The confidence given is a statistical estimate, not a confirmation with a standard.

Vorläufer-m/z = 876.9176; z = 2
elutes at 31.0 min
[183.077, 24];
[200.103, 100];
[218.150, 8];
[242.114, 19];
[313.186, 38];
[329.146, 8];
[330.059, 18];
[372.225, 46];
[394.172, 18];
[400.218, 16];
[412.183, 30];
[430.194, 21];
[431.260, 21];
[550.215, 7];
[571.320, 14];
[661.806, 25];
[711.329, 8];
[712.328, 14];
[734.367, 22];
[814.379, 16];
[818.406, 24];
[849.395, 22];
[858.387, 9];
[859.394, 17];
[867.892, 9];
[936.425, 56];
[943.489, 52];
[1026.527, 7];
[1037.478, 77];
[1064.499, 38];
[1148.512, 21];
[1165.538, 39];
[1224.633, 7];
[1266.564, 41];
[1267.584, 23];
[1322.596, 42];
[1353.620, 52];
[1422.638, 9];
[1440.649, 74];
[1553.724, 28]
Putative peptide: AQLSSTQTSDSTDAAAAK
Estimated probability: 99%
Modified residues: none
Molecular formula: C69H117N21O32
Backbone bonds with an ion: 11 of 17
Protein: Tubulin epsilon and delta complex protein 2 (TEDC2, Q7L2K0)
Organism: Homo sapiens
Peak identities:
218.150  y(2)
431.260  y(5)
734.367  y(8)
849.395  y(9)
936.425  y(10)
1037.478  y(11)
1165.538  y(12)
1266.564  y(13)
1353.620  y(14)
1440.649  y(15)
1553.724  y(16)
200.103  b(2)
313.186  b(3)
400.218  b(4)
1148.512  y(12)-NH3
1422.638  y(15)-H2O
183.077  b(2)-NH3
372.225  a(4)
329.146  internal DAAA

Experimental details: The sample comes from Homo sapiens. Recorded for this sample: run type: fraction series; material: cell lysate tryptic digest; method: 2D SCX-RP UHPLC-MS/MS, short gradients; fraction: SCX flow-through. Fragmentation = HCD.